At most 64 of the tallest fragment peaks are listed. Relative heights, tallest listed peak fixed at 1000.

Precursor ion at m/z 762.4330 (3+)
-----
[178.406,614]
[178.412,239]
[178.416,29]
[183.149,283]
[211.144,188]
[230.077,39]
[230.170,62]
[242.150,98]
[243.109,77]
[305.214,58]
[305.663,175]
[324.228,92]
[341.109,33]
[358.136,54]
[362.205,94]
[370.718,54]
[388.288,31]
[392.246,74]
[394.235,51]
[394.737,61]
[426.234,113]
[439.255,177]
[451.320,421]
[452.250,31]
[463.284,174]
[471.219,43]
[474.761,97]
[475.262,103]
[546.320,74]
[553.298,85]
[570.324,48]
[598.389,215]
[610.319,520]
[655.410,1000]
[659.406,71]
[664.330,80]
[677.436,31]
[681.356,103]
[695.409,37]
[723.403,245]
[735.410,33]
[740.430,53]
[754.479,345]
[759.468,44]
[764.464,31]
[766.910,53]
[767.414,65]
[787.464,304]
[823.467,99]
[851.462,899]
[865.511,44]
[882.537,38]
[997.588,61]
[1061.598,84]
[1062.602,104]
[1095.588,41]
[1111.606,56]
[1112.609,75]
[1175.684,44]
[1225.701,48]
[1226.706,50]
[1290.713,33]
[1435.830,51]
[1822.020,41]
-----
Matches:
1. [TMTpro]-SAM[Oxidation]LQPLLDNQVGFK[TMTpro], probability 99%
Formula: C90[13C]14H171N21[15N]4O29S
Mass error: +1.1 ppm
Backbone bonds with an ion: 12 of 14
From protein: Proteasome subunit beta type-1 (PSMB1, P20618)
Species: Homo sapiens
Observed mass: 2284.277 Da
Order not shown by the fragments: P6-L7, D9-N10
Fragment ions:
-----
[178.406,614] [none]
[178.412,239] [none]
[178.416,29] [none]
[183.149,283] [internal-PL-CO]
[211.144,188] [internal-PL]
[230.077,39] [internal-DN]
[230.170,62] [none]
[242.150,98] [internal-LQ]
[243.109,77] [internal-NQ]
[305.214,58] [cleaved tag]
[305.663,175] [none]
[324.228,92] [internal-PLL]
[341.109,33] [none]
[358.136,54] [internal-DNQ]
[362.205,94] [none]
[370.718,54] [none]
[388.288,31] [none]
[392.246,74] [b1]
[394.235,51] [none]
[394.737,61] [none]
[426.234,113] [none]
[439.255,177] [internal-PLLD]
[451.320,421] [y1]
[452.250,31] [none]
[463.284,174] [b2]
[471.219,43] [internal-LDNQ]
[474.761,97] [none]
[475.262,103] [none]
[546.320,74] [b3-CH4SO]
[553.298,85] [internal-PLLDN]
[570.324,48] [none]
[598.389,215] [y2]
[610.319,520] [b3]
[655.410,1000] [y3]
[659.406,71] [b4-CH4SO]
[664.330,80] [none]
[677.436,31] [none]
[681.356,103] [internal-PLLDNQ]
[695.409,37] [a4]
[723.403,245] [b4]
[735.410,33] [none]
[740.430,53] [none]
[754.479,345] [y4]
[759.468,44] [none]
[764.464,31] [none]
[766.910,53] [none]
[767.414,65] [none]
[787.464,304] [b5-CH4SO]
[823.467,99] [a5]
[851.462,899] [b5]
[865.511,44] [y5-NH3]
[882.537,38] [y5]
[997.588,61] [none]
[1061.598,84] [b7]
[1062.602,104] [b7 M+1]
[1095.588,41] [none]
[1111.606,56] [y7]
[1112.609,75] [y7 M+1]
[1175.684,44] [none]
[1225.701,48] [none]
[1226.706,50] [none]
[1290.713,33] [none]
[1435.830,51] [none]
[1822.020,41] [none]
-----

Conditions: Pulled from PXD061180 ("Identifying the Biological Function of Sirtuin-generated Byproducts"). In terms of species, the sample is from Homo sapiens. Sample details: strain: HCT116; material: cell lysate; extract: soluble fraction after 48-58 °C heat gradient; multiplexed treatments: water control, O-acetyl-ADP-ribose, ADP-ribose, nicotinamide, NAD, AMP (1 mM each). Protease: trypsin. Acquired on Orbitrap Fusion Lumos with HCD.